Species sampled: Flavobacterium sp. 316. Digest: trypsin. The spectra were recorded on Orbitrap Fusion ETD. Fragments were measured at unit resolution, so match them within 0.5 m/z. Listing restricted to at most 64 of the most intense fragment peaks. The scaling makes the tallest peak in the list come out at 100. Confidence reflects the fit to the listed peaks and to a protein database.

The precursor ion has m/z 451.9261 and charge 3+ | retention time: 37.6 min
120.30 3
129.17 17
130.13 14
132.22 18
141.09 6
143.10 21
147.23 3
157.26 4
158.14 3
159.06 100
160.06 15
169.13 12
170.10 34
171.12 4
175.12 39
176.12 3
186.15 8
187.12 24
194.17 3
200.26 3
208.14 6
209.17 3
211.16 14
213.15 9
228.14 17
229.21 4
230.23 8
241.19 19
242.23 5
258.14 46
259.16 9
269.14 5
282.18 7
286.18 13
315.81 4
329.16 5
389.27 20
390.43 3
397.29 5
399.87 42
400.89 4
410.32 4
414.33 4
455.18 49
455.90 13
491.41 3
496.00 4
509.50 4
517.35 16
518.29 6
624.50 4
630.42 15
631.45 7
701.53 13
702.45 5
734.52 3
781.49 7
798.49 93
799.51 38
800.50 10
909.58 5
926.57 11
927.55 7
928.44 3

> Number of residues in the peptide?
12 residues in total.

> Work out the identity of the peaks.
y1 +R (175.12) | y3 +VD (389.27) | y4 +K (517.35) | y5 +L (630.42) | y5(2+) (315.81) | y6 +A (701.53) | y7 +P (798.49) | y7(2+) (399.87) | y8 +Q (926.57) | b2 +AA (143.10) | b3 +W (329.16) | y7-17 (781.49) | y8-17 (909.58) | immonium W (159.06) | y3+i (390.43) | y4+i (518.29) | y5+i (631.45) | y6+i (702.45) | y7+i (799.51) | y8+i (927.55)

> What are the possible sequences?
AAWVQPALKVDR
P(correct): 99%

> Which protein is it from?
Dihydroxy-acid dehydratase (ilvD, A0AAC9D341, Flavobacterium anhuiense), residues 525 to 536.

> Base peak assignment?
Ion: immonium W. m/z: 159.06. Corresponds to the immonium ion of tryptophan.